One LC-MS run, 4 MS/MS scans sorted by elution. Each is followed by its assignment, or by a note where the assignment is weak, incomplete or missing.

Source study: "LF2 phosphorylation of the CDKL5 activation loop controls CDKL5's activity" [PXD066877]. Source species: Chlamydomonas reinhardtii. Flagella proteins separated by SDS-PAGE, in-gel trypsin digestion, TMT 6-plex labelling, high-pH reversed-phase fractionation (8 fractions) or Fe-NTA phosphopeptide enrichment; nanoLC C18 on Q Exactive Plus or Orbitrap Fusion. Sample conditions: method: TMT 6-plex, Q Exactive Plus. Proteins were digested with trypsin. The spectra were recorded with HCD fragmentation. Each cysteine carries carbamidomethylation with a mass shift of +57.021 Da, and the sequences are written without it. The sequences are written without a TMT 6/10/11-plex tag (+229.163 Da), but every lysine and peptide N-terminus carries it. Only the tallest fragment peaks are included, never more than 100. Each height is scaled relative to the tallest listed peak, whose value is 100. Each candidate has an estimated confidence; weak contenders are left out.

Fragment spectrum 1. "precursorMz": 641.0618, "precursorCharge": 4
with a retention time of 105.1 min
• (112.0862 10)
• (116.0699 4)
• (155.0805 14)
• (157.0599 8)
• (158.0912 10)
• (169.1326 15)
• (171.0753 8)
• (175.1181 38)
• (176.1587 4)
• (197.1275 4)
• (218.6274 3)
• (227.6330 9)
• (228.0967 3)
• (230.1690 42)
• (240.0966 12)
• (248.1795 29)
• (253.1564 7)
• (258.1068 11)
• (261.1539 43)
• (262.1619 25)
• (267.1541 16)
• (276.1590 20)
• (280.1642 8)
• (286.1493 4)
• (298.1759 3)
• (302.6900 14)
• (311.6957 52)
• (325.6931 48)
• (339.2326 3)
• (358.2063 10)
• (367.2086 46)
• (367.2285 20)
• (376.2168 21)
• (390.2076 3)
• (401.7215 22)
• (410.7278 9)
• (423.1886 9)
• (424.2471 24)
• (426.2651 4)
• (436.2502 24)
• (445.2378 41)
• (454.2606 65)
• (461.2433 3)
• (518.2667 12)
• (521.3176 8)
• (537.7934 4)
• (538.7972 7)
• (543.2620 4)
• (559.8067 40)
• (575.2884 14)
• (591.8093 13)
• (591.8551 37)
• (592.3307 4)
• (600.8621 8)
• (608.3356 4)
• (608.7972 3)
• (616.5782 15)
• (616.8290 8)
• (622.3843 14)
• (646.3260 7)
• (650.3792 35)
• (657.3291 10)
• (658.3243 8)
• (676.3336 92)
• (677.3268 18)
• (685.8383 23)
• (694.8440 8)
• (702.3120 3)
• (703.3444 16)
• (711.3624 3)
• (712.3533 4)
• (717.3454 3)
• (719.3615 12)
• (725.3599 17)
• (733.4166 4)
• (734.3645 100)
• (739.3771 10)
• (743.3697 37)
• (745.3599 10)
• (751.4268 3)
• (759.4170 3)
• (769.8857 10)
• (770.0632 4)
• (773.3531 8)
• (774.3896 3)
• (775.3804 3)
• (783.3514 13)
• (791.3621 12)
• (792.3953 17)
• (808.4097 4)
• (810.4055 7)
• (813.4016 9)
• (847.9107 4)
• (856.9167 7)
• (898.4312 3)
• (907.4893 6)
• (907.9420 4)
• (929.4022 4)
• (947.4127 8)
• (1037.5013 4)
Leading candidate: HSPVTS(+79.97)SAPGPLRSSN(+0.98)GTSQQR [0.80]; anything else [0.20]
Peak annotations: 112.0862: imm. R-NH3, 155.0805: PG internal, 158.0912: y1-NH3, 169.1326: PV-CO internal, 175.1181: y1, 197.1275: PV internal, 218.6274: b2-H2O^2, 227.6330: b2^2, 230.1690: whole tag, 267.1541: b3-H2O^2, 276.1590: b3^2, 280.1642: PVT-H2O internal, 286.1493: y2-NH3, 298.1759: PVT internal, 325.6931: b4^2, 339.2326: a1, 367.2086: b5-H2O^2, 367.2285: b1, 376.2168: b5^2, 410.7278: b6-H3PO4^2, 426.2651: a2, 436.2502: b2-H2O, 454.2606: b2, 518.2667: y4, 521.3176: PGPLR internal, 608.7972: y11-H2O^2, 622.3843: a4, 650.3792: b4, 657.3291: y12-H2O^2, 658.3243: y6-H2O, 676.3336: y6, 685.8383: y13-H2O^2, 694.8440: y13^2, 733.4166: b5-H2O, 734.3645: y14-H2O^2, 743.3697: y14^2, 751.4268: b5, 769.8857: y15-H2O^2, 773.3531: y7-H2O, 791.3621: y7, 813.4016: y16-H2O^2, 856.9167: y17-H3PO4^2, 947.4127: y9-H2O

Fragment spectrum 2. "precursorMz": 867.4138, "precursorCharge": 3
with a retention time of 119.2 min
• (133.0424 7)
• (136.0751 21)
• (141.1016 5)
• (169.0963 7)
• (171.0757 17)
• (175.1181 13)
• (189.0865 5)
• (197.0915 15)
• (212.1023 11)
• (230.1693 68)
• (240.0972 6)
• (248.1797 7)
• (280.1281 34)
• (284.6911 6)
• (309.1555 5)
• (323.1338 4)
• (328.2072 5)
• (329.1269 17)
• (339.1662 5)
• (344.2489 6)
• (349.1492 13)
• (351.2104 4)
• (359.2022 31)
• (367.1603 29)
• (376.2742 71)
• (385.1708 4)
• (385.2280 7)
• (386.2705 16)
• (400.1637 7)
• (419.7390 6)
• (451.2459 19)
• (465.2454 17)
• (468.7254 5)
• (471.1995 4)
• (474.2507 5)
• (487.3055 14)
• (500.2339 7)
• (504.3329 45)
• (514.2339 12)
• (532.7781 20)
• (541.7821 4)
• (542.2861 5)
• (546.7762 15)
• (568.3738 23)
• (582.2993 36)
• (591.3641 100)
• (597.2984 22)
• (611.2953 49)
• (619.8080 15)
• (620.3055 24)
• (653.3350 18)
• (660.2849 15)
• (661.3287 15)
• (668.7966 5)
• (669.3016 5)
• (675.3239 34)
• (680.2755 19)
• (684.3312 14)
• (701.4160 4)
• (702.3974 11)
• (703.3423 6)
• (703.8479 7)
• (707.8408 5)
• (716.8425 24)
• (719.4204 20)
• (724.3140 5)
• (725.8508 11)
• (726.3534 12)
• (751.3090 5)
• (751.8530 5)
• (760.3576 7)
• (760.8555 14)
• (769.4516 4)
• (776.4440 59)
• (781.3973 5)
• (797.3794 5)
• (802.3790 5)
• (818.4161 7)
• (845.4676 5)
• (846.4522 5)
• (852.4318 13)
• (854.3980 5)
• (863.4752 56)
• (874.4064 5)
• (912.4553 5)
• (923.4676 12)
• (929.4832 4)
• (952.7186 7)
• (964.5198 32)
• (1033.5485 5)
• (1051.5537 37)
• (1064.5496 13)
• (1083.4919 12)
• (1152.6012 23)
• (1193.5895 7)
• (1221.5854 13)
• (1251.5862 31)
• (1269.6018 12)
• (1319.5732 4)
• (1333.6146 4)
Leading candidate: RLS(+79.97)SNCYEQTSTSGQSQK selected as M+1 [0.90]; RLSS(+79.97)NCYEQTSTSGQSQK selected as M+1 [0.05]
Calculated mass: 2598.2151 Da
Protein's organism: Chlamydomonas reinhardtii
Peak annotations (top candidate): 133.0424: imm. C(cam), 136.0751: imm. Y, 171.0757: TS-H2O internal, 189.0865: TS internal, 230.1693: whole tag, 284.6911: b3-H3PO4^2, 328.2072: b4-H3PO4^2, 351.2104: y4-H2O^2, 376.2742: y1, 385.2280: b5-H3PO4^2, 386.2705: b1, 465.2454: b6-H3PO4^2, 474.2507: y7-NH3^2, 487.3055: y2-NH3, 504.3329: y2, 514.2339: b6^2, 546.7762: b7-H3PO4^2, 568.3738: b3-H3PO4, 591.3641: y3, 611.2953: b8-H3PO4^2, 660.2849: b8^2, 675.3239: b9-H3PO4^2, 701.4160: y4-H2O, 702.3974: y4-NH3, 719.4204: y4, 724.3140: b9^2, 725.8508: b10-H3PO4^2, 726.3534: b10-H3PO4^2 M+1, 769.4516: b5-H3PO4, 776.4440: y5, 845.4676: y6-H2O, 846.4522: y6-NH3, 863.4752: y6, 929.4832: b6-H3PO4, 964.5198: y7, 1033.5485: y8-H2O, 1051.5537: y8, 1152.6012: y9, 1221.5854: b8-H3PO4

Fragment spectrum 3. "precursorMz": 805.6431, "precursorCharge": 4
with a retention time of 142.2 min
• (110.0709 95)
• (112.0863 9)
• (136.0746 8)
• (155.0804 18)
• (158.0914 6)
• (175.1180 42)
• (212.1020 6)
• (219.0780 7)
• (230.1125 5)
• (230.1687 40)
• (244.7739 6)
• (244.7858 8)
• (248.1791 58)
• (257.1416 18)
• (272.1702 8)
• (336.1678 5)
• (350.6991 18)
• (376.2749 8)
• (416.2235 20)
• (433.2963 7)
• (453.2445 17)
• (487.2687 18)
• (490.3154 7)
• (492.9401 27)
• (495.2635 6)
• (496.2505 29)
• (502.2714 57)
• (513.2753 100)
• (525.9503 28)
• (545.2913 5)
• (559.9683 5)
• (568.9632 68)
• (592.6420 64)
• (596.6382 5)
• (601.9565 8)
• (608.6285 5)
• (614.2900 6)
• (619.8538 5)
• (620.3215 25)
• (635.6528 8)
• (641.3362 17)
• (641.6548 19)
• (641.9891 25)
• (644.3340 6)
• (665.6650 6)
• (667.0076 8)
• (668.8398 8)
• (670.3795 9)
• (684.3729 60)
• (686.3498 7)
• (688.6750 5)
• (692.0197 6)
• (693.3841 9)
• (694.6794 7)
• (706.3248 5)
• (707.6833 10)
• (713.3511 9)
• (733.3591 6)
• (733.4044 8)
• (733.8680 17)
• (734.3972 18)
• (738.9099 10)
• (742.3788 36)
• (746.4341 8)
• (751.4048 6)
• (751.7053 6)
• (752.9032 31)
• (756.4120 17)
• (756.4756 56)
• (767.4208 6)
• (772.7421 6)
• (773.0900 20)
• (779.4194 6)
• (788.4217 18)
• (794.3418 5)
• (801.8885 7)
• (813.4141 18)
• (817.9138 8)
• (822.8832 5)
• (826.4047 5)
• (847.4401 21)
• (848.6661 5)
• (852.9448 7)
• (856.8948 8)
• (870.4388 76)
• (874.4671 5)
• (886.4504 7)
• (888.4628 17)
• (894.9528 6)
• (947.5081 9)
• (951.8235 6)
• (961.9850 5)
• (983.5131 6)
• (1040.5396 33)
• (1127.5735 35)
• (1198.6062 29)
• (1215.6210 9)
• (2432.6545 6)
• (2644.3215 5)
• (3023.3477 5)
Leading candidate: T(+79.97)SSGRLVTPQEHAEAM(+15.99)ASGLGATQPPGSR selected as M+1 [0.70]; TS(+79.97)SGRLVTPQEHAEAM(+15.99)ASGLGATQPPGSR selected as M+1 [0.20]; TSS(+79.97)GRLVTPQEHAEAM(+15.99)ASGLGATQPPGSR selected as M+1 [0.10]
Protein's organism: Chlamydomonas reinhardtii
Peak annotations (top candidate): 110.0709: imm. H, 112.0863: imm. R-NH3, 155.0804: PG internal, 158.0914: y1-NH3, 175.1180: y1, 212.1020: TQ-H2O internal, 219.0780: AM(+15.99) internal, 230.1125: TQ internal, 230.1687: whole tag, 257.1416: y5^2, 350.6991: b5-H3PO4^2, 416.2235: y4, 487.2687: b3-H3PO4, 495.2635: y5-H2O, 496.2505: y5-NH3, 513.2753: y5, 619.8538: b10-H3PO4^2, 641.3362: y6, 668.8398: b10^2, 684.3729: b11-H3PO4^2, 733.3591: b11^2, 742.3788: y7, 752.9032: b12-H3PO4^2, 788.4217: b13-H3PO4^2, 801.8885: b12^2, 813.4141: y8, 852.9448: b14-H3PO4^2, 870.4388: y9, 888.4628: b15-H3PO4^2, 961.9850: b16-H3PO4^2, 983.5131: y10, 1040.5396: y11, 1127.5735: y12, 1198.6062: y13

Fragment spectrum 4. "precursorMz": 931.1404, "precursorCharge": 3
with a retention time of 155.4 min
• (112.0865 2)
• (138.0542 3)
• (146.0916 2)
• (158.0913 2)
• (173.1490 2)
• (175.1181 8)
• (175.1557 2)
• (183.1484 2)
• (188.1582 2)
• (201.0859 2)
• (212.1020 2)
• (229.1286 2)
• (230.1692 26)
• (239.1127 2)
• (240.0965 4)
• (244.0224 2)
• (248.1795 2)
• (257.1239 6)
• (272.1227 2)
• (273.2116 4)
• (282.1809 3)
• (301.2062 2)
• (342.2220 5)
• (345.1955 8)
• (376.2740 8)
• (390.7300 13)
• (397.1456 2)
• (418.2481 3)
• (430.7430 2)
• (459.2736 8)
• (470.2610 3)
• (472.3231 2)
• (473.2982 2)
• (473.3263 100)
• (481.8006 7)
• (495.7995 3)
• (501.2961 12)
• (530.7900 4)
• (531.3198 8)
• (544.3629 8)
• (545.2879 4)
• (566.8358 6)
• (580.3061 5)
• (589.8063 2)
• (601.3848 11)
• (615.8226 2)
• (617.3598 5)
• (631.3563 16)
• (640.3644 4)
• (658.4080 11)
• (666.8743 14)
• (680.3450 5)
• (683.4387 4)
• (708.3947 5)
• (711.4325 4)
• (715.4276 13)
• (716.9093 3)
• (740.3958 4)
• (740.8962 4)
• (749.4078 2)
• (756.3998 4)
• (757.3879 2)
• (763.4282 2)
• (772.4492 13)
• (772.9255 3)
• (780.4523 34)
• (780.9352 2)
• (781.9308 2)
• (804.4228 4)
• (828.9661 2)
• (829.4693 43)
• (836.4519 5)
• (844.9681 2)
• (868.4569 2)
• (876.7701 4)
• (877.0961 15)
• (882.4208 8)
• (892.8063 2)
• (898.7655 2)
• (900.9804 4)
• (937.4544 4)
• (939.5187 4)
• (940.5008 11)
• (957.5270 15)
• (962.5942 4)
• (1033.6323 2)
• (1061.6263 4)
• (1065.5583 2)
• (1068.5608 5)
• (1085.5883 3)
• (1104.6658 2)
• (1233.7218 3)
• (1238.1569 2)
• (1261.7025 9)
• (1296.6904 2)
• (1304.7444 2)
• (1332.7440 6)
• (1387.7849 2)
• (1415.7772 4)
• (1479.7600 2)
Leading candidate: DRPIS(+79.97)PLAAEAM(+15.99)QQQGGGGGAPK selected as M+1 [0.99]
Calculated mass: 2789.3937 Da
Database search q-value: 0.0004
Protein's organism: Chlamydomonas reinhardtii
Peak annotations: 112.0865: imm. R-NH3, 201.0859: AE internal, 229.1286: QQ-CO internal, 230.1692: whole tag, 257.1239: QQ internal, 272.1227: AAE internal, 282.1809: PLA internal, 345.1955: b1, 376.2740: y1, 390.7300: b5-H3PO4^2, 473.2982: a2, 473.3263: y2, 495.7995: b7-H3PO4^2, 501.2961: b2, 531.3198: b8-H3PO4^2, 544.3629: y3, 566.8358: b9-H3PO4^2, 580.3061: b8^2, 601.3848: y4, 615.8226: b9^2, 631.3563: b10-H3PO4^2, 658.4080: y5, 666.8743: b11-H3PO4^2, 680.3450: b10^2, 683.4387: a4, 711.4325: b4, 715.4276: y6, 740.3958: b12-H3PO4^2, 740.8962: b12-H3PO4^2 M+1, 772.4492: y7, 780.4523: b5-H3PO4, 804.4228: b13-H3PO4^2, 829.4693: y8, 868.4569: b14-H3PO4^2, 940.5008: y9-NH3, 957.5270: y9, 1061.6263: b8-H3PO4, 1068.5608: y10-NH3, 1085.5883: y10, 1261.7025: b10-H3PO4, 1332.7440: b11-H3PO4